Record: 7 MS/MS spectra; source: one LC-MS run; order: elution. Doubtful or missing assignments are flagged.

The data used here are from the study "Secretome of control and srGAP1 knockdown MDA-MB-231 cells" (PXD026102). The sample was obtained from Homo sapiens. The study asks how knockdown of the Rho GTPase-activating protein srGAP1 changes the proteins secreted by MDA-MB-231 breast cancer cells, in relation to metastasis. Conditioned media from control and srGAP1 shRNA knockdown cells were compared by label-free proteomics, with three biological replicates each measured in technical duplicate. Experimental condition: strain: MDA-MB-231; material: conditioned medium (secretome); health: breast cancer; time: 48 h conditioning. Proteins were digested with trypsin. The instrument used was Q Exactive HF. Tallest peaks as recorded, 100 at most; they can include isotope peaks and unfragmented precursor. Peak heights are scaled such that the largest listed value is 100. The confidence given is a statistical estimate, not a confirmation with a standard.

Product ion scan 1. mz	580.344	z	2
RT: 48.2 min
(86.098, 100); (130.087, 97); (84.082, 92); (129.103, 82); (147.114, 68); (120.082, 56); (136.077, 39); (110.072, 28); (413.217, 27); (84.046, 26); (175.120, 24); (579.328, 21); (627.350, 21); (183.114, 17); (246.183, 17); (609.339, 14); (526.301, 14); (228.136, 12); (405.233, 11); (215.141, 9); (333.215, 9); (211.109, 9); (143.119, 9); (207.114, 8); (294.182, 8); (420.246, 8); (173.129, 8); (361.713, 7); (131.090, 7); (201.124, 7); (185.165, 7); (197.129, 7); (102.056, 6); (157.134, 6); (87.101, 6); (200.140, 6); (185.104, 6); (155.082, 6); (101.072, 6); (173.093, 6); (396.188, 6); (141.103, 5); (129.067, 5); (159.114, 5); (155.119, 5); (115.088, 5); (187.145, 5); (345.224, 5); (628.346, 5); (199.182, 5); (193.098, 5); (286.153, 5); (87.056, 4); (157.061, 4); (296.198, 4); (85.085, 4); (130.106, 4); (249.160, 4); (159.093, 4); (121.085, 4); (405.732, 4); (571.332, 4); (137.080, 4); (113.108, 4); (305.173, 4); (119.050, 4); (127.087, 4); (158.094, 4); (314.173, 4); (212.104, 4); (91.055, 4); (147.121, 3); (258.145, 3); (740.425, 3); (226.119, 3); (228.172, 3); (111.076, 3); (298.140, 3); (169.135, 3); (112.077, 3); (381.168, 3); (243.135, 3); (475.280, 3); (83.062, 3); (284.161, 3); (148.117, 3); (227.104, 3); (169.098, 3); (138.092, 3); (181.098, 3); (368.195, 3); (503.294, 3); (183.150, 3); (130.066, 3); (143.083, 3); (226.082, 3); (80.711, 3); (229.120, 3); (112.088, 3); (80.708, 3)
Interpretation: [Formyl]-RIDITLSSVK 0.85
Ions assigned: 86.098: imm(L/I), 130.087: y(1)-NH3, 84.082: imm(K-NH3), 129.103: y(1)-H2O, 147.114: y(1), 413.217: b(3), 627.350: b(5), 246.183: y(2), 609.339: b(5)-H2O, 526.301: b(4), 405.233: b(7)-H2O^2+, 333.215: y(3), 420.246: y(4), 361.713: b(6)-H2O^2+, 131.090: y(1)-NH3 iso1, 87.101: imm(L/I) iso1, 185.104: b(1), 396.188: b(3)-NH3, 85.085: imm(K-NH3) iso1, 130.106: y(1)-H2O iso1, 405.732: b(7)-H2O^2+ iso1, 571.332: p-H2O^2+, 305.173: b(5)-H2O^2+, 228.172: y(2)-H2O, 148.117: y(1) iso1, 112.088: imm(R-NH3)

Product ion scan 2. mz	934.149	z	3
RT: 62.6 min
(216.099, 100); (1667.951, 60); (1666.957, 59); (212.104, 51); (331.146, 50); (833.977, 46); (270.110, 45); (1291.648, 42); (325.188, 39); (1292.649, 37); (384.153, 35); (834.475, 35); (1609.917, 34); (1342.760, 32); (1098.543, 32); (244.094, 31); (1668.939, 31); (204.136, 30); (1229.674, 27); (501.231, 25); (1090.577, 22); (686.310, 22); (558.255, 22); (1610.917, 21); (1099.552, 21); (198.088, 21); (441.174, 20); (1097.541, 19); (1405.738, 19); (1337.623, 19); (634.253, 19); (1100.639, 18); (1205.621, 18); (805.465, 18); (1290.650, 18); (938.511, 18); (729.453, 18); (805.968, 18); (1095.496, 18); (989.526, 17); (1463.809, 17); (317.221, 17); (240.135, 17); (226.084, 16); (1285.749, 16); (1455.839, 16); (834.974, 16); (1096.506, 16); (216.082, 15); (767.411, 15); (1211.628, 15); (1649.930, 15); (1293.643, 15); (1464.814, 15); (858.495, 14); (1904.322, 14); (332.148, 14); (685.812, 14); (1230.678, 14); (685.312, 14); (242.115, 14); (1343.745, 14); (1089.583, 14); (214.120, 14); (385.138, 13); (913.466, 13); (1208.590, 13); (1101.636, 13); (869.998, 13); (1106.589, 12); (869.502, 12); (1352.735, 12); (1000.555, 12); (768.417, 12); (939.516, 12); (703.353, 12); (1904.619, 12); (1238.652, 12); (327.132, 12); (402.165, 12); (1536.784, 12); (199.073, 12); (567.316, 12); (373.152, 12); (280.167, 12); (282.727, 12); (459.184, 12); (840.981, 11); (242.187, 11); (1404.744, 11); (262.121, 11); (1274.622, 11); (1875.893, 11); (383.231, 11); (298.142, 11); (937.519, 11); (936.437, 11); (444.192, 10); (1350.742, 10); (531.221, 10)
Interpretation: unknown

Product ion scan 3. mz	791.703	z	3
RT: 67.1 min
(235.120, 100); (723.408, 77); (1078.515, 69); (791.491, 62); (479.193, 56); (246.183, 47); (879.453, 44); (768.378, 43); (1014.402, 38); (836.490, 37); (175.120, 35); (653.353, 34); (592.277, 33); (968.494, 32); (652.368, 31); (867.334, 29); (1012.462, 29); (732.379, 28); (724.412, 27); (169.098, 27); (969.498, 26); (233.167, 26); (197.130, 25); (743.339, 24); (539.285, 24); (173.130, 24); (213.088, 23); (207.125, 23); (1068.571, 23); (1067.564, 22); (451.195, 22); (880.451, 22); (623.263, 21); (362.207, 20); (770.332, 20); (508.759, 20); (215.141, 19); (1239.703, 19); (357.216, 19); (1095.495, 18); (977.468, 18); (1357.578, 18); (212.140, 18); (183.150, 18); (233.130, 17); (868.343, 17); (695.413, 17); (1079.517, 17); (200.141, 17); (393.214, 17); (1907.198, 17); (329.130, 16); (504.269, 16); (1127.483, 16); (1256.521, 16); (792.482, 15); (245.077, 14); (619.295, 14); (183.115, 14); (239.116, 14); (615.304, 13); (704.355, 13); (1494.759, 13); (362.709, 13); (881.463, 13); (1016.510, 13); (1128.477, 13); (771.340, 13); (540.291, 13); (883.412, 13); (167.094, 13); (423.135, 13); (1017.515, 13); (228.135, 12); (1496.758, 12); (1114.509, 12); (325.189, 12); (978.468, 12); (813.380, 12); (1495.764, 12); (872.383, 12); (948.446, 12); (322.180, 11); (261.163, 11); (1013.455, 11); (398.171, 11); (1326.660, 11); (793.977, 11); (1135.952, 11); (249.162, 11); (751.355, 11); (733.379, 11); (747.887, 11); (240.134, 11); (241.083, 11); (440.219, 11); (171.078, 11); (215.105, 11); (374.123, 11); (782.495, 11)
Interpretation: [Formyl]-TDPHLC[Carbamidomethyl]DFLETHFLDEEVK 0.55 / T[Formyl]DPHLC[Carbamidomethyl]DFLETHFLDEEVK 0.10
Positional isomers that this scan does not fully resolve.
Ions assigned for the first candidate: 479.193: b(4), 246.183: y(2), 879.453: y(7), 1014.402: b(8), 592.277: b(5), 867.334: b(7), 732.379: y(6), 451.195: a(4), 880.451: y(7) iso1, 623.263: internal PHLC[Carbamidomethyl]D, 770.332: internal PHLC[Carbamidomethyl]DF, 508.759: y(8)^2+, 357.216: y(3)-H2O, 1357.578: b(11), 868.343: b(7) iso1, 504.269: y(4), 1127.483: b(9), 1256.521: b(10), 245.077: b(2), 619.295: y(5), 1016.510: y(8), 1128.477: b(9) iso1, 771.340: internal PHLC[Carbamidomethyl]DF iso1, 423.135: internal C[Carbamidomethyl]DF, 1017.515: y(8) iso1, 733.379: y(6) iso1, 374.123: internal DEE

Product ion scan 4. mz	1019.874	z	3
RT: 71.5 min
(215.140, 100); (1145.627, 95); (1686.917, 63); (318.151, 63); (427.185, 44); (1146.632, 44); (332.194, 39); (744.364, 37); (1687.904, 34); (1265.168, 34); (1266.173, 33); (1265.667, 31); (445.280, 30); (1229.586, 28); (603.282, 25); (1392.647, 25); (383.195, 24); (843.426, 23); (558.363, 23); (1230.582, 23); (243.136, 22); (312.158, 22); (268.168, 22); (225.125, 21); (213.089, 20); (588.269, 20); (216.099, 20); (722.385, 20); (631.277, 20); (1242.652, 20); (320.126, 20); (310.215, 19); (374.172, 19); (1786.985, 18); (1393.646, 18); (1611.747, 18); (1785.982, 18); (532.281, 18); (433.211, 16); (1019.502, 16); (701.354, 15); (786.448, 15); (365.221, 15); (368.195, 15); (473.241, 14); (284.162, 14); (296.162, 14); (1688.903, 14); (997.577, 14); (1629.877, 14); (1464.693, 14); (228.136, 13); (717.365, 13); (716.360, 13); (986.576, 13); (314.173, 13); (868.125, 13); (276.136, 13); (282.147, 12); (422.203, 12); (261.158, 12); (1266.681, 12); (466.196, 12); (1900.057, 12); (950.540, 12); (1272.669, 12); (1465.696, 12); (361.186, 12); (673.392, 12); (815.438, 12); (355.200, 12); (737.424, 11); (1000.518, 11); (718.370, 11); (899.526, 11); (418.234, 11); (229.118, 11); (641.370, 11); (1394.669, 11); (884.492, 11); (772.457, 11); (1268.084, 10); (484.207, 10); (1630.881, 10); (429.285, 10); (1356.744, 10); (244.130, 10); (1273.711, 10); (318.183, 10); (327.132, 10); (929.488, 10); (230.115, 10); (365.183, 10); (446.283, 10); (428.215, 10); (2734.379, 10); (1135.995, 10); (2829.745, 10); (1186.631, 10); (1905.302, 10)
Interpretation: ELASQPDVDGFLVGGAS[Formyl]LKPEFVDIINAK 0.55
Ions assigned: 215.140: a(2), 1145.627: y(10), 1686.917: y(16), 427.185: internal PDVD, 1146.632: y(10) iso1, 332.194: y(3), 1265.168: y(24)^2+, 1266.173: y(24)^2+ iso2, 1265.667: y(24)^2+ iso1, 445.280: y(4), 383.195: b(4)-H2O, 558.363: y(5), 243.136: b(2), 312.158: internal PDV, 225.125: b(2)-H2O, 588.269: internal PEFVD, 631.277: internal PDVDGF, 320.126: internal DGF, 374.172: internal PEF, 1786.985: y(17) iso1, 1785.982: y(17), 433.211: internal DGFL, 701.354: internal PEFVDI, 473.241: internal PEFV, 296.162: b(3)-H2O, 1629.877: y(15), 314.173: b(3), 1266.681: y(24)^2+ iso3, 673.392: y(6), 355.200: internal KPE, 884.492: y(17)-H2O^2+, 772.457: y(7), 484.207: internal PDVDG, 1630.881: y(15) iso1, 1273.711: y(11), 318.183: internal GFL, 446.283: y(4) iso1

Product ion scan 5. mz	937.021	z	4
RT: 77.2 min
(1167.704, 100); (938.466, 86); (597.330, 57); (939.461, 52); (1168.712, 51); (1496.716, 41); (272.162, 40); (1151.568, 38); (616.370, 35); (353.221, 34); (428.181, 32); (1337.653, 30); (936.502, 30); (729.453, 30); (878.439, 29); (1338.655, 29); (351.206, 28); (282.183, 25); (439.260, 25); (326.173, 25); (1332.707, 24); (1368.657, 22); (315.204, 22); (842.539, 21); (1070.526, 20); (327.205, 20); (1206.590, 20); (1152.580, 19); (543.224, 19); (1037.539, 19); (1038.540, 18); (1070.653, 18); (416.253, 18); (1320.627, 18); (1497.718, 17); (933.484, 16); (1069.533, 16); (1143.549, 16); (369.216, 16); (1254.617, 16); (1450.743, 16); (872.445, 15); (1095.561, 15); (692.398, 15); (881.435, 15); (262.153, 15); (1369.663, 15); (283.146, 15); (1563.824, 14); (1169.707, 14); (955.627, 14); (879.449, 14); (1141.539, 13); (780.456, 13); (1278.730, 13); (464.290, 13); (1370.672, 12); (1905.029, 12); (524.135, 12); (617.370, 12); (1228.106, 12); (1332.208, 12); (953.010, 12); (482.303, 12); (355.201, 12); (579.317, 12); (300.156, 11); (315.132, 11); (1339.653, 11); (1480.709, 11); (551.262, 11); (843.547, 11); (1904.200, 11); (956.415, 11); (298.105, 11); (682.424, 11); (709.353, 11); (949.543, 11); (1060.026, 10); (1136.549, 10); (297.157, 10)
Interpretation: GLTVPIASIDIPSGWDVEKGNAGGIQPDLLISLTAPK as its M+2 isotope 0.80 / GLTVPIASIDIPSGWDVEKGN[Deamidated]AGGIQPDLLISLTAPK as its M+1 isotope 0.10
The 1 Da shift has two readings: isotope or deamidation.
Ions assigned for the first candidate: 1167.704: y(11), 597.330: internal PIASID, 1168.712: y(11) iso1, 272.162: b(3), 616.370: y(6), 353.221: b(4)-H2O, 729.453: y(7), 282.183: internal PIA, 439.260: internal IDIP, 326.173: internal DIP, 1332.707: y(26)^2+ iso1, 315.204: y(3), 842.539: y(8), 543.224: internal PSGWD, 1070.653: y(10), 416.253: y(4), 369.216: internal PIAS, 1169.707: y(11) iso2, 955.627: y(9), 1278.730: y(12)-NH3, 617.370: y(6) iso1, 1332.208: y(26)^2+, 482.303: internal PIASI, 355.201: internal IPSG, 843.547: y(8) iso1, 949.543: b(10)-H2O

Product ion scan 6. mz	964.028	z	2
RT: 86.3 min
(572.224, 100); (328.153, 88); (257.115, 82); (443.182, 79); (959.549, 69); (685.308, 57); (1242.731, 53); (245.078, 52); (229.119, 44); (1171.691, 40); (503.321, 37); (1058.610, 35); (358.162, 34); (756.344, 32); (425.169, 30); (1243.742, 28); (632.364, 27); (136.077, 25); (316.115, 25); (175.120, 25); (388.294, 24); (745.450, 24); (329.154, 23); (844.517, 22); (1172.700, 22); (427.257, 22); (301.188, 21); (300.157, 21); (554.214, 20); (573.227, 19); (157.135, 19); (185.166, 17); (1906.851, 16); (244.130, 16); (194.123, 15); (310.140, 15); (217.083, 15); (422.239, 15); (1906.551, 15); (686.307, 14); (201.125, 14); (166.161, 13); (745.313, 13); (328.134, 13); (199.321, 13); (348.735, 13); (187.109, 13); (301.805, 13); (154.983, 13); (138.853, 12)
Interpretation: [Formyl]-DLADELALVDVIEDKLK 0.80
Ions assigned: 572.224: b(5), 328.153: b(3), 257.115: b(2), 443.182: b(4), 959.549: y(8), 685.308: b(6), 1242.731: y(11), 245.078: internal DE, 229.119: a(2), 1171.691: y(10), 503.321: y(4), 1058.610: y(9), 358.162: internal DEL, 756.344: b(7), 425.169: b(4)-H2O, 1243.742: y(11) iso1, 632.364: y(5), 316.115: internal ADE, 388.294: y(3), 745.450: y(6), 329.154: b(3) iso1, 844.517: y(7), 1172.700: y(10) iso1, 427.257: internal ELAL, 300.157: a(3), 554.214: b(5)-H2O, 573.227: b(5) iso1, 244.130: internal DK, 310.140: b(3)-H2O, 217.083: internal DE-CO, 686.307: b(6) iso1

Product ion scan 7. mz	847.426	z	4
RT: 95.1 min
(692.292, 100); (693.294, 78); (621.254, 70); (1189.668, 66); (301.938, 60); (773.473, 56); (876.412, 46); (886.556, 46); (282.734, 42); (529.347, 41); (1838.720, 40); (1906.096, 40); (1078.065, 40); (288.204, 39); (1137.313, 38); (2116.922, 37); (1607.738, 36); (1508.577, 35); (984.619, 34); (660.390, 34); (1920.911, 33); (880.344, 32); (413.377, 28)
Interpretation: [Carbamidomethyl]-TAFDEAIAELDTLNEESYKDSTLIMQLLR 0.30
Ions assigned: 692.292: b(6), 693.294: b(6) iso1, 621.254: b(5), 1189.668: y(10), 773.473: y(6), 876.412: b(8), 886.556: y(7), 529.347: y(4), 288.204: y(2), 660.390: y(5)